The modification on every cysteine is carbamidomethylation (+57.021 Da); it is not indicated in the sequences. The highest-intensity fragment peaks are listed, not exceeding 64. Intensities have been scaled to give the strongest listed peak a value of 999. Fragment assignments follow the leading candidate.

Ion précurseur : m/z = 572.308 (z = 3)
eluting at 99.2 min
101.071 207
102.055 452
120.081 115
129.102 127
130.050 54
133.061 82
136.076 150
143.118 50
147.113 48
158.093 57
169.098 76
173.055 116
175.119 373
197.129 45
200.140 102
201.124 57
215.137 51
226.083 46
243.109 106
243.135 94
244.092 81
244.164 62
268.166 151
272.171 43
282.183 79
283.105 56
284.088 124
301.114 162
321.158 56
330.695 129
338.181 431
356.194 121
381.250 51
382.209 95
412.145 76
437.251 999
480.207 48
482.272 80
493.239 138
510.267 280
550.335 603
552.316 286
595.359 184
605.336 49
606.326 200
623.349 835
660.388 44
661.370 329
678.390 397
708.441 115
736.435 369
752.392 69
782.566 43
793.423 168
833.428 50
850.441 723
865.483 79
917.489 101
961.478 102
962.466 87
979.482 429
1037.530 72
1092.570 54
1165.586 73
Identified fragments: {"y1": 175.119, "y2": 338.181, "y3": 437.251, "y4": 550.335, "y5": 678.390, "y6": 793.423, "y7": 850.441, "y8": 979.482, "y9": 1092.570, "b3": 282.183, "b4": 381.250, "b6": 552.316, "b7": 623.349, "b8": 736.435, "b9": 865.483, "b11": 1037.530, "b12": 1165.586, "y1-NH3": 158.093, "y2-NH3": 321.158, "y5-NH3": 661.370, "y7-NH3": 833.428, "y8-H2O": 961.478, "y8-NH3": 962.466, "b7-H2O": 605.336, "b7-NH3": 606.326, "a7": 595.359, "a8": 708.441, "int PA": 169.098, "int GD": 173.055, "int IE-CO": 215.137, "int NGA": 243.109, "int IE": 243.135, "int DQ": 244.092, "int PAV": 268.166, "int GDQ": 301.114, "int NGAI": 356.194, "int PAVN": 382.209, "int PAVNGA": 510.267, "Q immonium": 101.071, "E immonium": 102.055, "Y immonium": 136.076}
Match: IPAVNGAIEGDQIVYR
Match probability: 0.99
Lower-ranked matches: nothing close
Bonds covered: 12 of 15; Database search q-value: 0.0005; Protein match: Dihydrolipoyllysine-residue succinyltransferase component of 2-oxoglutarate dehydrogenase complex, mitochondrial (KGD2, P19262); Protein positions: 308-323; Taxon: Saccharomyces cerevisiae; Peptide ends: one end was not made by the enzyme; Residues the ladder does not order: I1-A3, N5-G6

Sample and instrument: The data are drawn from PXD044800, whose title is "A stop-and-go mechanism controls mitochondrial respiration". Species: Saccharomyces cerevisiae. Protease: trypsin. Data acquired on Orbitrap Exploris 480.